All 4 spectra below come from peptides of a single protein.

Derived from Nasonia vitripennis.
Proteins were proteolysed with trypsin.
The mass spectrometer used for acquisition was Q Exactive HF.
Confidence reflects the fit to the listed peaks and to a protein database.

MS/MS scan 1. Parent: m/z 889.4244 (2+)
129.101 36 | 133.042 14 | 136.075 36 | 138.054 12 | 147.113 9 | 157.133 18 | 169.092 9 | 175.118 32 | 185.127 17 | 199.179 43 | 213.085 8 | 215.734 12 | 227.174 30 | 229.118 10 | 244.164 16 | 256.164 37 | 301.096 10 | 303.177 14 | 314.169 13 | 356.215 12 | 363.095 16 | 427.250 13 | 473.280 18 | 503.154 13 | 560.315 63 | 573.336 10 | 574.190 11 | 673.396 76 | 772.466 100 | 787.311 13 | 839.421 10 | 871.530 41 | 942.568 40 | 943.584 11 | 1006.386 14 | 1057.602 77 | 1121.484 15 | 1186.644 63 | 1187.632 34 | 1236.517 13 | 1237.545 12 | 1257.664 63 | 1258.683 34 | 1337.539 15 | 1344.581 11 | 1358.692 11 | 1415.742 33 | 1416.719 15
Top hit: SDC[Carbamidomethyl]GTAEDAVVISGIAGR
Confidence: 0.99
Fragment annotation: {"y1": 175.118, "y3": 303.177, "y5": 473.280, "y6": 560.315, "y7": 673.396, "y8": 772.466, "y9": 871.530, "y10": 942.568, "y11": 1057.602, "y12": 1186.644, "y13": 1257.664, "y15": 1415.742, "b3": 363.095, "b10": 1006.386, "b5-18": 503.154, "b6-18": 574.190, "b14-18": 1344.581, "int. IA-28": 157.133, "int. IA": 185.127, "imm C(cam)": 133.042}

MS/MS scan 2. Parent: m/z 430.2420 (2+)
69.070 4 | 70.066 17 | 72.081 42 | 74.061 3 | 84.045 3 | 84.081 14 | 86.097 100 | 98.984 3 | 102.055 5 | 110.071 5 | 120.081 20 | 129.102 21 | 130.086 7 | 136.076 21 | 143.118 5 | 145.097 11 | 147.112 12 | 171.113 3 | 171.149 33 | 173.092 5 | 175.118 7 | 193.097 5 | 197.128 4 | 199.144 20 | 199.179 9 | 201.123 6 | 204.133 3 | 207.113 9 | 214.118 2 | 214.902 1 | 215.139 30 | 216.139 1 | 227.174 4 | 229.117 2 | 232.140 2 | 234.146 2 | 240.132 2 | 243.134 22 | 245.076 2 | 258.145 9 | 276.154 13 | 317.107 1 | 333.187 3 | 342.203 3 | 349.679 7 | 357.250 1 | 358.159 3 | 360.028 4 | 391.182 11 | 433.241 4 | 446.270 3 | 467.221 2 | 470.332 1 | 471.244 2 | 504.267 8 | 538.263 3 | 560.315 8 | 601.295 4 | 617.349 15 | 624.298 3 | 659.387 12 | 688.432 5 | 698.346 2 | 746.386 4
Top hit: IEIIDEK
Confidence: 0.99
Fragment annotation: {"y1": 147.112, "y2": 276.154, "y3": 391.182, "y4": 504.267, "y5": 617.349, "y6": 746.386, "b2": 243.134, "y1-18": 129.102, "y1-17": 130.086, "y2-18": 258.145, "a2": 215.139, "int. IID": 342.203, "int. IDE": 358.159, "int. EIID": 471.244, "imm E-18": 84.045, "imm K-17": 84.081, "imm L/I": 86.097, "imm E": 102.055, "a2 isotope": 216.139}
Probably mixed in: VVVNLTGR, 2+, precursor 429.26. Ions: y1 175.118, b2 199.144, y2 232.140, y3 333.187, y4 446.270, y5 560.315, y6 659.387

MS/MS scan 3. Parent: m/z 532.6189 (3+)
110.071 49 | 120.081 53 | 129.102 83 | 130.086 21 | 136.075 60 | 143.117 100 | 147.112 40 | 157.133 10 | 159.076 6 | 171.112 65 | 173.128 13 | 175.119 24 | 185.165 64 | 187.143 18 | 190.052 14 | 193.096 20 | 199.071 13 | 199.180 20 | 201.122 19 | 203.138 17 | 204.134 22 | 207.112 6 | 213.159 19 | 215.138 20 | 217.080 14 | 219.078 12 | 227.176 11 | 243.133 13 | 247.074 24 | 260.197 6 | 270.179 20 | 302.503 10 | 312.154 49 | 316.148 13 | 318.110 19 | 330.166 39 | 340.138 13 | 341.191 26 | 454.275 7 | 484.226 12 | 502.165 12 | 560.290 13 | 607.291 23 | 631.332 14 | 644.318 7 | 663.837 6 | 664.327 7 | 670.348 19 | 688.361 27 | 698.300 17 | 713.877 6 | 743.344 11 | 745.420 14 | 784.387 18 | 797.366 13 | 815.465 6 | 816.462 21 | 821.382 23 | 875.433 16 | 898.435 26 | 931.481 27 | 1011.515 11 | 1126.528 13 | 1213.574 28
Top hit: AVVISDLNNSEIHGK
Confidence: 0.99
Fragment annotation: {"y1": 147.112, "y2": 204.134, "y3": 341.191, "y4": 454.275, "y6": 670.348, "y7": 784.387, "y8": 898.435, "y9": 1011.515, "y11": 1213.574, "y11(2+)": 607.291, "y12(2+)": 663.837, "b2": 171.112, "b3": 270.179, "y1-18": 129.102, "y1-17": 130.086, "a2": 143.117, "int. SEI-18": 312.154, "int. ISD": 316.148, "int. SEI": 330.166, "imm H": 110.071}

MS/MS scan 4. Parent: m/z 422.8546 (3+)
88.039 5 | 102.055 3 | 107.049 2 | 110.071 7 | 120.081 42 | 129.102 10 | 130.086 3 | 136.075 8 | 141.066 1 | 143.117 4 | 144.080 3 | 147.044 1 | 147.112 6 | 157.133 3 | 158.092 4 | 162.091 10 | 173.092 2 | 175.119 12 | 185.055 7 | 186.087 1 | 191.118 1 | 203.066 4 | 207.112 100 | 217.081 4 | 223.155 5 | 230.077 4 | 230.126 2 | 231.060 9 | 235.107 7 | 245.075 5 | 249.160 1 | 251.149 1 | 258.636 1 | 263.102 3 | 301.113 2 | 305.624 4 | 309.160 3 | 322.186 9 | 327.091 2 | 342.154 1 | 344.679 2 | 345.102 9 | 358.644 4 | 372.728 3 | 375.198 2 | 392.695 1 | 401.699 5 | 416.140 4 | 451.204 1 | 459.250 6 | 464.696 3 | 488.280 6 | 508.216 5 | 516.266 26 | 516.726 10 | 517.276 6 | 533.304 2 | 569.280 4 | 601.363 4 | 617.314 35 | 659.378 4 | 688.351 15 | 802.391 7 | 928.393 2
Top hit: SFDDNATGHFR
Confidence: 0.99
Fragment annotation: {"y1": 175.119, "y2": 322.186, "y3(2+)": 230.126, "y4": 516.266, "y4(2+)": 258.636, "y5": 617.314, "y5(2+)": 309.160, "y6": 688.351, "y6(2+)": 344.679, "y7": 802.391, "y7(2+)": 401.699, "y9(2+)": 516.726, "b2": 235.107, "y1-17": 158.092, "y7-18(2+)": 392.695, "y9-17(2+)": 508.216, "a2": 207.112, "int. AT": 173.092, "int. NA": 186.087, "int. DD-28": 203.066, "int. DN": 230.077, "int. DD": 231.060, "int. FD": 263.102, "int. DNA": 301.113, "int. GHF": 342.154, "int. DDN": 345.102, "int. DDNA": 416.140, "imm D": 88.039, "imm H": 110.071, "imm F": 120.081}

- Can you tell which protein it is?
  Uncharacterized protein (A0A7M7H5T0).